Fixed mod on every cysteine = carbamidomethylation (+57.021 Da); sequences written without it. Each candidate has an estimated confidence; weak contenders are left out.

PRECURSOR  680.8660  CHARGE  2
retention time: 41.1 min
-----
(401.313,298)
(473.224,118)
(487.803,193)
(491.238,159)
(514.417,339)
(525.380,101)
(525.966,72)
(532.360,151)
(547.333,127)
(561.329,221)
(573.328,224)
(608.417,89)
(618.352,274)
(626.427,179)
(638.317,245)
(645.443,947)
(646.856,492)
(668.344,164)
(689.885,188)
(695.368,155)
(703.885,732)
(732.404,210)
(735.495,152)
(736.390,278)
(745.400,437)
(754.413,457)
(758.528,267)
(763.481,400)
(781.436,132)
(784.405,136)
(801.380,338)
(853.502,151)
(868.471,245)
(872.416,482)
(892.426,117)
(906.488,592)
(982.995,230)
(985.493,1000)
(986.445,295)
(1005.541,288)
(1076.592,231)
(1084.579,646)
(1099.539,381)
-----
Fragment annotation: y4 491.238; y5 638.317; y6 801.380; y7 872.416; y8 985.493; y9 1084.579
Best hit: YLVLAYFENTK
Chance of being right: 0.99
Precursor mass error: +7.3 ppm
Matched intensity: 22%
Bonds covered: 6 of 10
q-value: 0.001

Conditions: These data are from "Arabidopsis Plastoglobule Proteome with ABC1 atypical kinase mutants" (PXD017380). The sample analysed here came from Arabidopsis thaliana. Recorded for this sample: strain: Col-0; time: 2.5 weeks growth; medium: soil, 16 hour photoperiod. For digestion, trypsin was used. MS/MS acquired on Q Exactive.